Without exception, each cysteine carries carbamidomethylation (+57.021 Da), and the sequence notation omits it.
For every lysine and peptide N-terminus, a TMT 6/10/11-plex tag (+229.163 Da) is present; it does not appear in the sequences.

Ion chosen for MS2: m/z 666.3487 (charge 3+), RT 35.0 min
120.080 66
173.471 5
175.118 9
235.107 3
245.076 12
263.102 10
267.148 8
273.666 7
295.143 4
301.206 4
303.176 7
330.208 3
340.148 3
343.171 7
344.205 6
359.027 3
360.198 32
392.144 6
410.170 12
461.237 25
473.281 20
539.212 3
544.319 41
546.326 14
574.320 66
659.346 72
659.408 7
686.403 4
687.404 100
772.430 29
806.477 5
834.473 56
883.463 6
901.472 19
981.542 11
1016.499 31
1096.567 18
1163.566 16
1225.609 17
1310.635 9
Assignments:
| m/z | ion |
|---|---|
| 120.080 | Imm-F |
| 175.118 | y1 |
| 235.107 | FD-CO internal |
| 245.076 | DE internal |
| 263.102 | FD internal |
| 267.148 | FF-CO internal |
| 295.143 | FF internal |
| 301.206 | b1 |
| 303.176 | y3 |
| 343.171 | y4-NH3 |
| 360.198 | y4 |
| 392.144 | FDE internal |
| 410.170 | FFD internal |
| 461.237 | b2 |
| 473.281 | y5 |
| 539.212 | FFDE internal |
| 544.319 | y6 |
| 546.326 | a3 |
| 574.320 | b3 |
| 659.346 | y7 |
| 659.408 | a4 |
| 687.404 | b4 |
| 772.430 | y8 |
| 806.477 | a5 |
| 834.473 | b5 |
| 883.463 | y9-H2O |
| 901.472 | y9 |
| 981.542 | b6 |
| 1016.499 | y10 |
| 1096.567 | b7 |
| 1163.566 | y11 |
| 1225.609 | b8 |
| 1310.635 | y12 |
Putative IDs:
1) ACIIFFDEIDAIGGAR, very strong
Theoretical neutral mass: 1996.0291 Da
Matched intensity: 96%
Backbone bonds with an ion: 14 of 15
Taxon: Chaetomium thermophilum
Order taken from the database: G14-A15

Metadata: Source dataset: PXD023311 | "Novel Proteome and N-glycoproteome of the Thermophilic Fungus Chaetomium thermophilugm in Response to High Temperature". organism=Thermochaetoides thermophila. The sample: strain: CGMCC 3.17990; material: mycelium; medium: CCM medium; time: 3 days growth; temperature: 30, 50 and 55 °C mixed in one TMT set; fraction: 3. Proteins were cut into peptides with trypsin. Acquired on Q Exactive Plus with HCD.